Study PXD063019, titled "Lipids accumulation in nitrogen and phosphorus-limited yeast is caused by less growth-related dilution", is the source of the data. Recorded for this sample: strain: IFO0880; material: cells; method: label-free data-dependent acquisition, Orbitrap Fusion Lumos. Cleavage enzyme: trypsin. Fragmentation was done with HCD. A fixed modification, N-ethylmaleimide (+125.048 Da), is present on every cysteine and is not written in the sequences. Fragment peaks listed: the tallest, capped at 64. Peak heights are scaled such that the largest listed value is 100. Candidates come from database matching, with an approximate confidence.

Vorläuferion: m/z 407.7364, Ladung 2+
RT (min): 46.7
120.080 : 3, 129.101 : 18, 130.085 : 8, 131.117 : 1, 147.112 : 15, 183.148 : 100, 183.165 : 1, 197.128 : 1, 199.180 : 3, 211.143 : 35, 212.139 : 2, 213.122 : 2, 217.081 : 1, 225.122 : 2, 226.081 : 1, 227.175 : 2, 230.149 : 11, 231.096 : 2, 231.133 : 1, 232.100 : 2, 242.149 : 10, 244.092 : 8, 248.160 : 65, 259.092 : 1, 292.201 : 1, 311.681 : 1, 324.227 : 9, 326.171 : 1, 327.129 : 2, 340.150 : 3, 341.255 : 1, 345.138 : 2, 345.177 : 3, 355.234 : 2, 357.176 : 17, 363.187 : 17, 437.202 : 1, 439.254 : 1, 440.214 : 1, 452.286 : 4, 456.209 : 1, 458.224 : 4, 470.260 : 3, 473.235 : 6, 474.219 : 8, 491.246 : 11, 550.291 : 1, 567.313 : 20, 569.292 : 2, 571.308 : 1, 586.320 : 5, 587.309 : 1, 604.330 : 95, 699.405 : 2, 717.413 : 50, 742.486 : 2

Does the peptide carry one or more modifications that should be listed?
No, none to report.

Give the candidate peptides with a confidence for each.
PILQDTK, 0.95; PIIQDTK, 0.05
Mass alone cannot separate the I and L versions.

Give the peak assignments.
129.101 -> y1-H2O; 130.085 -> y1-NH3; 147.112 -> y1; 183.148 -> a2; 199.180 -> int IL-CO; 211.143 -> b2; 217.081 -> int DT; 227.175 -> int IL; 230.149 -> y2-H2O; 231.133 -> y2-NH3; 242.149 -> int LQ; 244.092 -> int QD; 248.160 -> y2; 324.227 -> b3; 327.129 -> int QDT-H2O; 345.138 -> int QDT; 345.177 -> y3-H2O; 355.234 -> int ILQ; 357.176 -> int LQD; 363.187 -> y3; 452.286 -> b4; 458.224 -> int LQDT; 470.260 -> int ILQD; 473.235 -> y4-H2O; 474.219 -> y4-NH3; 491.246 -> y4; 550.291 -> b5-NH3; 567.313 -> b5; 586.320 -> y5-H2O; 587.309 -> y5-NH3; 604.330 -> y5; 699.405 -> y6-H2O; 717.413 -> y6